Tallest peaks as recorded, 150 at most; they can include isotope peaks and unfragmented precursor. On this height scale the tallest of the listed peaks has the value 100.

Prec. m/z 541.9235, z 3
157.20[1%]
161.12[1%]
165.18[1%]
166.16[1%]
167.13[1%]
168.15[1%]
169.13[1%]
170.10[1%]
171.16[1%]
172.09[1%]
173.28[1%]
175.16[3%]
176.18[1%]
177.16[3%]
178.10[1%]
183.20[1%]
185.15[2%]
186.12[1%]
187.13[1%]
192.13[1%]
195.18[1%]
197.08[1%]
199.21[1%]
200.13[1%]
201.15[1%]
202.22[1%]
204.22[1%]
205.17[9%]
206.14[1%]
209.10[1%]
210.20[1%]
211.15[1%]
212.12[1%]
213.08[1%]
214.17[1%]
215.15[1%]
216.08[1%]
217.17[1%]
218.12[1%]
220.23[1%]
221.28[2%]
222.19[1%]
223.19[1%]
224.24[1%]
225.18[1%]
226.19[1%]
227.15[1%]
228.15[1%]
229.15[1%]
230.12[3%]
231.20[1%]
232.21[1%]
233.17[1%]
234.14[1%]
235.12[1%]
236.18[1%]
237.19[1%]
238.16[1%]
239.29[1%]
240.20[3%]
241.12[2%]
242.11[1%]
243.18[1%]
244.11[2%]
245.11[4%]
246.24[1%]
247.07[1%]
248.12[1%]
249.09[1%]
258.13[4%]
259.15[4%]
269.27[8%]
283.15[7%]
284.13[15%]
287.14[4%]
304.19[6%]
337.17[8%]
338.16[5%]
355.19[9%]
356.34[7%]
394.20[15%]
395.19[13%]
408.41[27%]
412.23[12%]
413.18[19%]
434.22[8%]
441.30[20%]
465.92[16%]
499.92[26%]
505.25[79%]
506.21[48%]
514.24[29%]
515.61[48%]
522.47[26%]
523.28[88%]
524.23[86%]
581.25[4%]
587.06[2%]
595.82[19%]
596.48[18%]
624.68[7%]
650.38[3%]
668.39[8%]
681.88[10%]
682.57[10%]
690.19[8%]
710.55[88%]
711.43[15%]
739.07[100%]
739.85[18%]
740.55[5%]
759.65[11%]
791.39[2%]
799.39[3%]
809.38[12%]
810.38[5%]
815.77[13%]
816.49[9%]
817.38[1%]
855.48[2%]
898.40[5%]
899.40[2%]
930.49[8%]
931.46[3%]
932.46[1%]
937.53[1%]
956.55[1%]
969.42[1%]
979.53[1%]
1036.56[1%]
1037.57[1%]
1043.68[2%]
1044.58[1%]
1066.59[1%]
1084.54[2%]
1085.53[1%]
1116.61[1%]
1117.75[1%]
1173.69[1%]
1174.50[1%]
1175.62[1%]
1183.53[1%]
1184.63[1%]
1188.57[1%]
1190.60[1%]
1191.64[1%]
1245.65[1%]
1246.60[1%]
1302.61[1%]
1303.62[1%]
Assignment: FGGD(cam)FLDFQVHER [90%]
Elemental formula: C74H102N20O22; Precursor error: +0.6 ppm; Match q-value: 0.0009
Peak identities: y_1 (175.16), a_2 (177.16), b_2 (205.17), b_3-H2O (244.11), y_2-NH3 (287.14), y_2 (304.19), y_6^2+ (408.41), b_4 (434.22), y_3 (441.30), y_7^2+ (465.92), y_8^2+ (522.47), y_4-NH3 (523.28), b_5 (581.25), y_9^2+ (595.82), y_5-H2O (650.38), y_5 (668.39), y_10^2+ (681.88), y_11^2+ (710.55), y_12^2+ (739.07), b_7 (809.38), b_7 isotope (810.38), y_7 (930.49), y_7 isotope (931.46), y_8 (1043.68), y_8 isotope (1044.58), b_9 (1084.54), b_9 isotope (1085.53)

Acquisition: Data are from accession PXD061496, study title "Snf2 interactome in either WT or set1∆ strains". Species sampled: Saccharomyces cerevisiae. Experimental condition: material: Snf2-GFP affinity purification; extract: GFP nanobody pull-down, in-gel trypsin digest. Proteolysis: trypsin. The spectra were recorded on Orbitrap Fusion. Fragment tolerance: 0.5 m/z.